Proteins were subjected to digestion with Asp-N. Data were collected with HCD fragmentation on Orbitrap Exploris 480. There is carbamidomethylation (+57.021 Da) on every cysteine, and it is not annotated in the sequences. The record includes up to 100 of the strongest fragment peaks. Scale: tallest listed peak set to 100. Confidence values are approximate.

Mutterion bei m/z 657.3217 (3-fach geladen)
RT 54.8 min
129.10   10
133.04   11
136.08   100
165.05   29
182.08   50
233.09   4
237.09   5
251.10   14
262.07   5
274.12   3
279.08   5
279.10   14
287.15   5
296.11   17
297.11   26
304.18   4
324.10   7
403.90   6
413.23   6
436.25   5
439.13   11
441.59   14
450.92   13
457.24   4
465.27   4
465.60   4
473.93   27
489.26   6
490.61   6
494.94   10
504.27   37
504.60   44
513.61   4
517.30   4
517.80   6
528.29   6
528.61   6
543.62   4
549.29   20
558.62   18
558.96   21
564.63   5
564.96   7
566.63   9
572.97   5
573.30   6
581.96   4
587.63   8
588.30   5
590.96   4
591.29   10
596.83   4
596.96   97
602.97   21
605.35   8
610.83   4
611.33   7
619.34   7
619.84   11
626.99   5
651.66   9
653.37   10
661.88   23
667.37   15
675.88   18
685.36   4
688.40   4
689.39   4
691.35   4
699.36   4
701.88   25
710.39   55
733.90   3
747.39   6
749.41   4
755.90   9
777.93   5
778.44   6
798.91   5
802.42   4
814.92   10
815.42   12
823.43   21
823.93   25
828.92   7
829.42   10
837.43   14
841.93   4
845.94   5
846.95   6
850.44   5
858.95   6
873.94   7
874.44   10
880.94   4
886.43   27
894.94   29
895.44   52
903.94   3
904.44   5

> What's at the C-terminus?
Residue: tyrosine (Y).

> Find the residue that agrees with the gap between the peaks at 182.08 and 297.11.
Delta = 115.03; match: aspartate (D) (residue mass 115.03).

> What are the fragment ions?
133.04 imm. C(cam), 136.08 imm. Y, 182.08 y1, 279.10 y2-H2O, 287.15 b2-NH3, 297.11 y2, 304.18 b2, 439.13 int(CYD), 517.30 b4, 610.83 b9-NH3^2+, 619.34 b9^2+, 667.37 b10-NH3^2+, 675.88 b10^2+, 747.39 b11-NH3^2+, 755.90 b11^2+, 828.92 b12-NH3^2+, 829.42 b12-NH3^2+ M+1, 837.43 b12^2+, 886.43 b13-NH3^2+, 894.94 b13^2+, 895.44 b13^2+ M+1

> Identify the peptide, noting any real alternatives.
FRGRRYKCLICYDY
Assignment confidence: high
Alternatives: none in contention

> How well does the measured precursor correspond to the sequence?
-0.9 ppm, based on a calculated m/z of 657.3223.

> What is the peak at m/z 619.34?
That peak, m/z 619.34, is b9^2+: the first 9 residues (FRGRRYKCL), charge 2+.

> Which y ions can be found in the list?
y1 and y2.

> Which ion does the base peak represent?
m/z 136.08: imm. Y, the immonium ion of tyrosine.